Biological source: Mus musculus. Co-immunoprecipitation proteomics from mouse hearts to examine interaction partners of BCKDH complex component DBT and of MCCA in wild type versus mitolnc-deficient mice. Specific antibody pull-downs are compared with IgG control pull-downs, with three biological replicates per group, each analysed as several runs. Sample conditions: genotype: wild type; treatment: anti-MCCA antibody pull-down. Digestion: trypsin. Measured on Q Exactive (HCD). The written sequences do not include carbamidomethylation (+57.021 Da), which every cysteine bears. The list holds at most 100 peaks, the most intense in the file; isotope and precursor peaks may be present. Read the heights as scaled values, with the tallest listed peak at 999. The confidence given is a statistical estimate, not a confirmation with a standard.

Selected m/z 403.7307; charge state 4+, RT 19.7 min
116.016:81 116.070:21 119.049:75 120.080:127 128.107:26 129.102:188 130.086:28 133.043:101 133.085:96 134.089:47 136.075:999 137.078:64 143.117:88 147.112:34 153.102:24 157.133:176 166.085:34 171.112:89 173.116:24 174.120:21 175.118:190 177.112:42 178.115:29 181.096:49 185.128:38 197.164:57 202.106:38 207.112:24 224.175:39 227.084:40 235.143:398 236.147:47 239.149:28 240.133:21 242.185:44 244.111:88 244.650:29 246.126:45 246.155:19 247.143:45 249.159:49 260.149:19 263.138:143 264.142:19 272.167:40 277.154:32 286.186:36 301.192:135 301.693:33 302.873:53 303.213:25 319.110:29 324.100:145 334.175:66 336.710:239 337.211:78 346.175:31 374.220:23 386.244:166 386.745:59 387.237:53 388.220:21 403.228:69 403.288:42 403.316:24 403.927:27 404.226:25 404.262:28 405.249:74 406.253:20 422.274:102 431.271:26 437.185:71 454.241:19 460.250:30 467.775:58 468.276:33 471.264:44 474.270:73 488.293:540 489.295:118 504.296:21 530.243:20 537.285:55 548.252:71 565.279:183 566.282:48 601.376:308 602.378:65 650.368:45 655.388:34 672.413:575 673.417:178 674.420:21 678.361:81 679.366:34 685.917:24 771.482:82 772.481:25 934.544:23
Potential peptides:
* KLYCIYVAIGQKR 99%
Modifications: only the fixed ones
Molecular formula: C74H122N20O18S
Mass error: -1.8 ppm
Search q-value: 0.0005
Source protein: ATP synthase F(1) complex subunit alpha, mitochondrial (Atp5f1a, Q03265)
Protein's organism: Mus musculus
Precursor neutral mass: 1610.894 Da
Fragment annotation: 175.118 is y1 | 303.213 is y2 | 431.271 is y3 | 488.293 is y4 | 244.650 is y4²⁺ | 601.376 is y5 | 301.192 is y5²⁺ | 672.413 is y6 | 336.710 is y6²⁺ | 771.482 is y7 | 386.244 is y7²⁺ | 934.544 is y8 | 467.775 is y8²⁺ | 242.185 is b2 | 565.279 is b4 | 678.361 is b5 | 286.186 is y2-NH3 | 471.264 is y4-NH3 | 655.388 is y6-NH3 | 224.175 is b2-H2O | 387.237 is b3-H2O | 388.220 is b3-NH3 | 548.252 is b4-NH3 | 537.285 is a4 | 650.368 is a5 | 143.117 is int VA-CO | 157.133 is int AI-CO | 171.112 is int VA | 185.128 is int AI | 235.143 is int YV-CO | 249.159 is int LY-CO | 263.138 is int YV | 277.154 is int LY | 324.100 is int YC | 334.175 is int YVA | 437.185 is int LYC | 133.043 is imm C(cam) | 136.075 is imm Y | 137.078 is imm Y M+1 | 236.147 is int YV-CO M+1 | 264.142 is int YV M+1 | 301.693 is y5²⁺ M+1 | 337.211 is y6²⁺ M+1 | 386.745 is y7²⁺ M+1 | 468.276 is y8²⁺ M+1 | 489.295 is y4 M+1 | 566.282 is b4 M+1 | 602.378 is y5 M+1 | 673.417 is y6 M+1 | 674.420 is y6 M+2 | 679.366 is b5 M+1 | 772.481 is y7 M+1